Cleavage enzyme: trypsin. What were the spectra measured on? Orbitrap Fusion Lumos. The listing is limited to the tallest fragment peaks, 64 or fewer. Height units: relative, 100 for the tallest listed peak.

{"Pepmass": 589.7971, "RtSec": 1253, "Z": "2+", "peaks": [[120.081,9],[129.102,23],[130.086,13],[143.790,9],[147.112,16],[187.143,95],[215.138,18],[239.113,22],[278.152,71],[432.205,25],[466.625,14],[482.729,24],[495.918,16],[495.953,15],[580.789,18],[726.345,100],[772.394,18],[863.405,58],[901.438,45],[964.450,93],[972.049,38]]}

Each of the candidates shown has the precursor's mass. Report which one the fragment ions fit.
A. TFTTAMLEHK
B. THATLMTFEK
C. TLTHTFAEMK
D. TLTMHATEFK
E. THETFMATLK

C, that is, TLTHTFAEMK.

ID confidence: 99%
Peak identities:
- 726.345: y6
- 187.143: a2
- 964.450: y8
- 278.152: y2
- 863.405: y7
- 901.438: b8
- 432.205: y7^2+
- 482.729: y8^2+
- 129.102: y1-18
- 239.113: TH internal
- 772.394: b7
- 215.138: b2
- 580.789: prec-18^2+
- 147.112: y1
- 130.086: y1-17
- 120.081: Imm-F